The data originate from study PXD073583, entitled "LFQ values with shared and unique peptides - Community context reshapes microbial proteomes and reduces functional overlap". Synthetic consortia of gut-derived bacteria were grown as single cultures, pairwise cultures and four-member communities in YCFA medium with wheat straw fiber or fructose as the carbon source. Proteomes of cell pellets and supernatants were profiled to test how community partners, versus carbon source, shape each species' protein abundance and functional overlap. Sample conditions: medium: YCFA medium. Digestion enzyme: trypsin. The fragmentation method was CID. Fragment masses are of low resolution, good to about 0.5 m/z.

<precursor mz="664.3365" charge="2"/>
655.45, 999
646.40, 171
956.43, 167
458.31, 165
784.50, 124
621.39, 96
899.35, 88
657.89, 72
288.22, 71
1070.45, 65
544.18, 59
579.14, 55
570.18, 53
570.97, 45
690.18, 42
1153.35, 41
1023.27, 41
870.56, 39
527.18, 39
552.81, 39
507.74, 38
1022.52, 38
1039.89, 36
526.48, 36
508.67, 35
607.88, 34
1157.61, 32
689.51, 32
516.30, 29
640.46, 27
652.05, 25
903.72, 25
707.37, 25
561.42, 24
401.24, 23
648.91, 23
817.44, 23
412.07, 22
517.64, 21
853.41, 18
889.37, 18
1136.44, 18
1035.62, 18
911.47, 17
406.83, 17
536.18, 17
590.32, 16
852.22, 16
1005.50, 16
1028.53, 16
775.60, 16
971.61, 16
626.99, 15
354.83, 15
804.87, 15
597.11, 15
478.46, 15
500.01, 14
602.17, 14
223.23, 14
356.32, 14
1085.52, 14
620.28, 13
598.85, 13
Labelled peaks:
288.22 y2+ +IR
458.31 y4+ +GI
621.39 y5+ +Y
784.50 y6+ +Y
899.35 y7+ +D
956.43 y8+ +G
1070.45 y9+ +N
1157.61 y10+ +S
607.88 y11++ +G
544.18 b6+
707.37 b7+ +Y
1153.35 b11+
412.07 b5-NH3+
527.18 b6-NH3+
690.18 b7-NH3+
1022.52 b10-H2O+
516.30 a6+
655.45 prec-H2O++
Top candidate: LGSNGDYYGIIR
Probability: 99%
Chemical formula: C59H90N16O19
Share of listed intensity explained: 63%
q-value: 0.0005
Source protein: N-acetylmuramoyl-L-alanine amidase (SAMN02745229_02249, A0A1M5ZFY1)
Organism: Butyrivibrio fibrisolvens
Precursor neutral mass: 1326.658 Da
Residues whose order the peaks leave open: G9-I10